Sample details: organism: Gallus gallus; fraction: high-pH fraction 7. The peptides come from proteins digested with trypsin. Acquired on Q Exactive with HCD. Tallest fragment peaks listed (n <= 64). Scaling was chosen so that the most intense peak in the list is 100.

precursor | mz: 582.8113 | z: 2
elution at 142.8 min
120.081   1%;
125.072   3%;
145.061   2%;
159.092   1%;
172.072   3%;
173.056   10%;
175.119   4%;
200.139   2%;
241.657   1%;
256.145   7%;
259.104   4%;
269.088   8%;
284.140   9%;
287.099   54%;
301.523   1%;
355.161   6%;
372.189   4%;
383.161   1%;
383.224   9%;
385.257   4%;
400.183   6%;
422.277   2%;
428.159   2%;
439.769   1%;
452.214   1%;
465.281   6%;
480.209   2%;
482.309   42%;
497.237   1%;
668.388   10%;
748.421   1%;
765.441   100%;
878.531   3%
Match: DGNLPWPPLR (prob. 0.65) / NGDLPWPPLR (prob. 0.35)
More than one sequence is compatible with the scan.
Observed mass: 1163.608 Da
Labelled peaks under the best match: 145.061 -> a2 | 159.092 -> immonium W | 172.072 -> int. GN | 173.056 -> b2 | 175.119 -> y1 | 256.145 -> int. PW-CO | 259.104 -> a3 | 269.088 -> b3-H2O | 284.140 -> int. PW | 287.099 -> b3 | 372.189 -> a4 | 383.224 -> y6++ | 385.257 -> y3 | 400.183 -> b4 | 439.769 -> y7++ | 465.281 -> y4-NH3 | 480.209 -> b5-NH3 | 482.309 -> y4 | 497.237 -> b5 | 668.388 -> y5 | 748.421 -> y6-NH3 | 765.441 -> y6 | 878.531 -> y7